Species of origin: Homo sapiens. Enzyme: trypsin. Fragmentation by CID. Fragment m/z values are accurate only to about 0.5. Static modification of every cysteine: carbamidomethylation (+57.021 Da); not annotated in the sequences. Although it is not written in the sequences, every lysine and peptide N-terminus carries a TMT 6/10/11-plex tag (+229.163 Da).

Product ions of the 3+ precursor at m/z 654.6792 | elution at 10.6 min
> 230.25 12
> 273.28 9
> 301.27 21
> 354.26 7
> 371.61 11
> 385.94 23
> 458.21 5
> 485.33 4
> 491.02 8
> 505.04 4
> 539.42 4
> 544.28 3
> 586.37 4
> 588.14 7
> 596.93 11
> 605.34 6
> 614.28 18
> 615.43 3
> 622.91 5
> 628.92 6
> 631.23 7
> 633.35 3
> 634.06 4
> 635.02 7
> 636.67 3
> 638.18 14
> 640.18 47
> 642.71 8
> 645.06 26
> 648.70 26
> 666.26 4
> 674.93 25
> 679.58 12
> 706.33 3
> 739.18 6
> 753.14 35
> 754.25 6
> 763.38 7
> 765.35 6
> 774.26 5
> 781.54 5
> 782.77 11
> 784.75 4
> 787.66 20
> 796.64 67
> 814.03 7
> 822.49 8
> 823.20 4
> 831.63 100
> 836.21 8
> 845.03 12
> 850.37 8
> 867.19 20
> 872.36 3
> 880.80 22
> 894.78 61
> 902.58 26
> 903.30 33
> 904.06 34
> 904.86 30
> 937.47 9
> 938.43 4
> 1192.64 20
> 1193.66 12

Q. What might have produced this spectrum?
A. APSERPGTSSGTFSPVR (0.99)

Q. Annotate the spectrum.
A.
273.28	a1
301.27	b1
385.94	b5 2+
458.21	y4
485.33	b3
596.93	y12 2+
605.34	y5
614.28	b4
615.43	b4 iso1
628.92	b11 2+
648.70	precursor-H2O 3+
674.93	y13 2+
679.58	b12 2+
706.33	y6
753.14	b13 2+
763.38	y7
782.77	y15 2+
787.66	b14-H2O 2+
796.64	b14 2+
831.63	y16 2+
845.03	b15 2+
850.37	y8
894.78	b16 2+
937.47	y9
938.43	y9 iso1
1192.64	y12
1193.66	y12 iso1

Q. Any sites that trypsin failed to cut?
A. Zero.

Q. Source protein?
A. PH and SEC7 domain-containing protein 3 (PSD3, Q9NYI0), residues 367 to 383.

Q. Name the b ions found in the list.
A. b1, b3, b4, b5, b11, b12, b13, b14, b15 and b16.

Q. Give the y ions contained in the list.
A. y4, y5, y6, y7, y8, y9, y12, y13, y15 and y16.